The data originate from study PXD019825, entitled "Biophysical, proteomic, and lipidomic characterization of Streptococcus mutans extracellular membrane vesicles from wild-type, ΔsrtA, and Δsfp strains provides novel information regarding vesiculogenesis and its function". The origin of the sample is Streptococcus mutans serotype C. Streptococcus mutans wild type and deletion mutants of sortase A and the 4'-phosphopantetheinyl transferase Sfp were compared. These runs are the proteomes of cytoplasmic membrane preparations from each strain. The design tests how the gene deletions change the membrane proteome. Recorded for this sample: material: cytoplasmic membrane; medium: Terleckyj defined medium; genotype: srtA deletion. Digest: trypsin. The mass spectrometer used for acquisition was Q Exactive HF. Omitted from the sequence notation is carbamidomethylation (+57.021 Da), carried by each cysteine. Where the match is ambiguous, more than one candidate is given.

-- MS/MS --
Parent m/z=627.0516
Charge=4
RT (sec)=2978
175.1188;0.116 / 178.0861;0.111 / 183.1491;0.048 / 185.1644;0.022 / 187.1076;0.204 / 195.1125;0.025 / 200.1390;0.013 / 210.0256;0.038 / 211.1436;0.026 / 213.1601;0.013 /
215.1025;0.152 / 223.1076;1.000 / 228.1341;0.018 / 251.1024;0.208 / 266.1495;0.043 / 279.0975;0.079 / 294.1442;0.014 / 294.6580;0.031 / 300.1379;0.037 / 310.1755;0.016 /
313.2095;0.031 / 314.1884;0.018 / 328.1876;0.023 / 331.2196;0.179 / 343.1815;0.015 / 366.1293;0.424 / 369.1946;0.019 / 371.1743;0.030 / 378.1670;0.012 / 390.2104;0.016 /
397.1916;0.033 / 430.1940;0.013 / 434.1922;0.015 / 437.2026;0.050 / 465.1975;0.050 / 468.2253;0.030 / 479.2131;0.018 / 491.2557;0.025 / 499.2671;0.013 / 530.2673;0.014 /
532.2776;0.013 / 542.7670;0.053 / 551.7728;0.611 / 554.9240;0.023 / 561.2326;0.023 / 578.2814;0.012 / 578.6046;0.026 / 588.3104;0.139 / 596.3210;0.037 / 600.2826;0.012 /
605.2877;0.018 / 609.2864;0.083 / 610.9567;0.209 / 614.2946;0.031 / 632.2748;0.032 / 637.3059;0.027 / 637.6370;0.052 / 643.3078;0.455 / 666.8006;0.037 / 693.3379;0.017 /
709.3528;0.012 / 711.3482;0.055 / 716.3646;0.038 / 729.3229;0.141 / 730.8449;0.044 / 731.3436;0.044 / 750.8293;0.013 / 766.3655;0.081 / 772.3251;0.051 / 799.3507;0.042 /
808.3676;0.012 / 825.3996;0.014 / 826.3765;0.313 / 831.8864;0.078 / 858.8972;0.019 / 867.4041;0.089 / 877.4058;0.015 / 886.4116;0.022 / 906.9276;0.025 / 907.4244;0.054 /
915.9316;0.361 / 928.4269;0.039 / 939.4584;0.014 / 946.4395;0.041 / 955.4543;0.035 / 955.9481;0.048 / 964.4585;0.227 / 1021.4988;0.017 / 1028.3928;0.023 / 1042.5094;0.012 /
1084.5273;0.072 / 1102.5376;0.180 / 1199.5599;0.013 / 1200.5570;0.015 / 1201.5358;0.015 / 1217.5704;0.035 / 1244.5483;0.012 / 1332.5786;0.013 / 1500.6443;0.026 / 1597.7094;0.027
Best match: SYDVLPPAMAKDDPYSAHTDRR - very high
Modifications: none
Monoisotopic mass: 2504.1754 Da
Intensity explained: 78%
Neutral mass: 2504.177 Da
Stretches of unproven order: S1-Y2, P14-D20
Peak annotations: 175.1188 is y1, 183.1491 is internal LP-CO, 185.1644 is internal VL-CO, 187.1076 is internal DV-CO, 195.1125 is internal PP, 200.1390 is internal AK, 211.1436 is internal LP, 213.1601 is internal VL, 215.1025 is internal DV, 223.1076 is a2, 251.1024 is b2, 266.1495 is internal PPA, 279.0975 is internal YD, 300.1379 is internal PAM, 313.2095 is y2-H2O, 328.1876 is internal DVL, 331.2196 is y2, 366.1293 is b3, 369.1946 is y6-H2O^2, 371.1743 is internal PAMA, 378.1670 is internal YDV, 397.1916 is internal PPAM, 430.1940 is internal AKDD, 437.2026 is a4, 465.1975 is b4, 468.2253 is internal PPAMA, 499.2671 is internal PAMAK, 530.2673 is y4-NH3, 542.7670 is y9-H2O^2, 551.7728 is y9^2, 554.9240 is y14^3, 578.2814 is b5, 578.6046 is y15^3, 596.3210 is internal PPAMAK, 600.2826 is y10-H2O^2, 609.2864 is y10^2, 610.9567 is y16^3, 614.2946 is internal PAMAKD, 643.3078 is y17^3, 666.8006 is y11^2, 730.8449 is y12^2, 731.3436 is y12^2+i, 766.3655 is y13^2, 831.8864 is y14^2, 858.8972 is y15-NH3^2, 867.4041 is y15^2, 906.9276 is y16-H2O^2, 907.4244 is y16-NH3^2, 915.9316 is y16^2, 955.4543 is y17-H2O^2, 955.9481 is y17-NH3^2, 964.4585 is y17^2, 1084.5273 is y9-H2O, 1102.5376 is y9, 1199.5599 is y10-H2O, 1200.5570 is y10-H2O+i, 1217.5704 is y10